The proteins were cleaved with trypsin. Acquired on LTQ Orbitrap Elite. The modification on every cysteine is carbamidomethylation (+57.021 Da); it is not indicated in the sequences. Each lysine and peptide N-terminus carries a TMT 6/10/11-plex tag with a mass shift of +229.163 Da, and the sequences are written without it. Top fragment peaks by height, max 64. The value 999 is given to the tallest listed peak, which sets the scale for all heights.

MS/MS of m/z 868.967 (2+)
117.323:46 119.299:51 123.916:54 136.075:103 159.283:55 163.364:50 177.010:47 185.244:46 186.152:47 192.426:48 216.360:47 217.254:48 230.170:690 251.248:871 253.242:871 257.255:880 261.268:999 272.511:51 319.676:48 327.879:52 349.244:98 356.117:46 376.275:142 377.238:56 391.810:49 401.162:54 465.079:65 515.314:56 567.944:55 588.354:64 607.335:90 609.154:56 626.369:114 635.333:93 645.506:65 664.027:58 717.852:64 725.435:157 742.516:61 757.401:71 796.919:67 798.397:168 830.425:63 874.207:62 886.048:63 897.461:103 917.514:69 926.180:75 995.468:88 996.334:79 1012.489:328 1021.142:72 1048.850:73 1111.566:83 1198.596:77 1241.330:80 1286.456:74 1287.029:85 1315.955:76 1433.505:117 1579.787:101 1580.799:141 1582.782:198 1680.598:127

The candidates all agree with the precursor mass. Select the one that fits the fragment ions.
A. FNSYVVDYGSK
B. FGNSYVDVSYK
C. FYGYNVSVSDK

Final answer: B, FGNSYVDVSYK. Matched ions (b and y): 2 for A, 10 for B and 2 for C.

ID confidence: confident, 99%
Ion assignments: immonium Y at 136.075, whole tag at 230.170, a1 at 349.244, y1 at 376.275, b1 at 377.238, a4 at 607.335, y3 at 626.369, b4 at 635.333, y4 at 725.435, b5 at 798.397, b6 at 897.461, b7-NH3 at 995.468, b7 at 1012.489, b8 at 1111.566, b9 at 1198.596